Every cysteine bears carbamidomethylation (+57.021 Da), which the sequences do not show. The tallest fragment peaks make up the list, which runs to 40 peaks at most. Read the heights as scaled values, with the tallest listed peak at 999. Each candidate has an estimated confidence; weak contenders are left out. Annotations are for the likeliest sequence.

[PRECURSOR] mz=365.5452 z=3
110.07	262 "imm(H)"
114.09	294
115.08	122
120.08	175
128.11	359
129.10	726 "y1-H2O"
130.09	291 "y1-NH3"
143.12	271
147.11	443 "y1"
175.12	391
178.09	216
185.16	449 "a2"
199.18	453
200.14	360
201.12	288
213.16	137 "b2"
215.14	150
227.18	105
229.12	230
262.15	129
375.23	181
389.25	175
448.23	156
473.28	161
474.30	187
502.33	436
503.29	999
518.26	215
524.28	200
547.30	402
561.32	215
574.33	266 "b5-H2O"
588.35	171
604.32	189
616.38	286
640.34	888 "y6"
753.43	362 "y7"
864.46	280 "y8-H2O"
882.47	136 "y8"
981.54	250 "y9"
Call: IVEIHGEGLK 0.99
PTMs: none
Formula: C49H83N13O15
Monoisotopic mass: 1093.6132 Da
Precursor mass error: +0.6 ppm
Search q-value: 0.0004

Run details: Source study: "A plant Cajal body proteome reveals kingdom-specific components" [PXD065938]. The sample material stems from Nicotiana benthamiana. The sample: material: leaf nuclear fractions and isolated Cajal bodies; extract: fluorescence-activated sorted nuclei and particles, crosslink reversed; method: label-free, Orbitrap Exploris 480, top20 HCD; pooled peak list. Proteins were proteolysed with trypsin. Fragment m/z values are singly charged equivalents where a charge could be assigned, and as recorded otherwise.